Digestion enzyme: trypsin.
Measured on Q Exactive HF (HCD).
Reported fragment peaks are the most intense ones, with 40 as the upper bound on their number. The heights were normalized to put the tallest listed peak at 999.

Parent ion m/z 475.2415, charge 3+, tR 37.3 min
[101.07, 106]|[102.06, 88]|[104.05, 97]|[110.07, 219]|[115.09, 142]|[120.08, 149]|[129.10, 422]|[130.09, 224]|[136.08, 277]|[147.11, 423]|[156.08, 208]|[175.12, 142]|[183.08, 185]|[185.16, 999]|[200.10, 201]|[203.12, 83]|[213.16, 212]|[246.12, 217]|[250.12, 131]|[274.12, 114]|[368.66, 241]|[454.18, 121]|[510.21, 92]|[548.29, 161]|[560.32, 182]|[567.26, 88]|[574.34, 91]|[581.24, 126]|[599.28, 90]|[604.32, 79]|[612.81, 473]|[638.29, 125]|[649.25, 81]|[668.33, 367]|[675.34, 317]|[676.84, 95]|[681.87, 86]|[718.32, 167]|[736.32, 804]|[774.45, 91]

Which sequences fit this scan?
AQETRTVALCTCK
Confidence in the match: 99%
Not ruled out: none close

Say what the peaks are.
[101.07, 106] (Q immonium)|[102.06, 88] (E immonium)|[104.05, 97] (none)|[110.07, 219] (none)|[115.09, 142] (none)|[120.08, 149] (none)|[129.10, 422] (y1-H2O+)|[130.09, 224] (y1-NH3+)|[136.08, 277] (none)|[147.11, 423] (y1+)|[156.08, 208] (none)|[175.12, 142] (none)|[183.08, 185] (b2-NH3+)|[185.16, 999] (none)|[200.10, 201] (b2+)|[203.12, 83] (none)|[213.16, 212] (none)|[246.12, 217] (none)|[250.12, 131] (y2+)|[274.12, 114] (none)|[368.66, 241] (none)|[454.18, 121] (y4+)|[510.21, 92] (none)|[548.29, 161] (y10++)|[560.32, 182] (none)|[567.26, 88] (y5+)|[574.34, 91] (none)|[581.24, 126] (none)|[599.28, 90] (none)|[604.32, 79] (none)|[612.81, 473] (y11++)|[638.29, 125] (none)|[649.25, 81] (none)|[668.33, 367] (y12-NH3++)|[675.34, 317] (none)|[676.84, 95] (y12++)|[681.87, 86] (none)|[718.32, 167] (none)|[736.32, 804] (none)|[774.45, 91] (none)

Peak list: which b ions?
b2.

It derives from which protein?
CDGSH iron-sulfur domain-containing protein 3, mitochondrial (Cisd3, B1AR13), residues 99 to 111.